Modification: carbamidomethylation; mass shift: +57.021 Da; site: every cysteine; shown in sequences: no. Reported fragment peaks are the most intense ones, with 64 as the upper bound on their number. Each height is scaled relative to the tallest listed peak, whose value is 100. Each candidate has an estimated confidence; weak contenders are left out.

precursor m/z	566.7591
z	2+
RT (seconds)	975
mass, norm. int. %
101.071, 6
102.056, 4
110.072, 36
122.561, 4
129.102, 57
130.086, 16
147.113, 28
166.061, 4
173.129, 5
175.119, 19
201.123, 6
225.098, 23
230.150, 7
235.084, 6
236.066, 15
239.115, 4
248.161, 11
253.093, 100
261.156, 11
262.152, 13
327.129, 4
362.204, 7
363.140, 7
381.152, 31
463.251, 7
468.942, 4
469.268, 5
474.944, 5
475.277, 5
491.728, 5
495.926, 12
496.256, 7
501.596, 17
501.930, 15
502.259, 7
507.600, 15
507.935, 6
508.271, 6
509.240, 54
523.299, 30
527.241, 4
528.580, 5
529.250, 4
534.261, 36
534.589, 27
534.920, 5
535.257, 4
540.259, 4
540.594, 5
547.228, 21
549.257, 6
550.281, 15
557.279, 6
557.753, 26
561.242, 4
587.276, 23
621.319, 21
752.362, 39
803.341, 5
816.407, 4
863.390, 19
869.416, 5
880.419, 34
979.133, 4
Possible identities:
1) DHQMASTGGTK (99%)
Modifications: none | Calculated monoisotopic mass: 1131.4979 Da | Precursor mass error: +5.1 ppm | Matched intensity: 58% | Backbone bonds with an ion: 9 of 10 | Taxon: Homo sapiens | Precursor neutral mass: 1131.504 Da
Interpreted peaks: {"253.093": "b2", "129.102": "y1-H2O", "509.240": "y10^2+", "752.362": "y8", "110.072": "H immonium", "880.419": "y9", "381.152": "b3", "147.113": "y1", "557.753": "prec-H2O^2+", "225.098": "a2", "621.319": "y7", "863.390": "y9-NH3", "130.086": "y1-NH3", "550.281": "y6", "248.161": "y2", "230.150": "y2-H2O", "362.204": "y4", "463.251": "y5", "363.140": "b3-H2O", "101.071": "Q immonium", "235.084": "b2-H2O"}

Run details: The analysed material came from Homo sapiens. Sample conditions: material: cell line; strain: TOV112DR. Digested with trypsin. MS/MS fragmentation: HCD.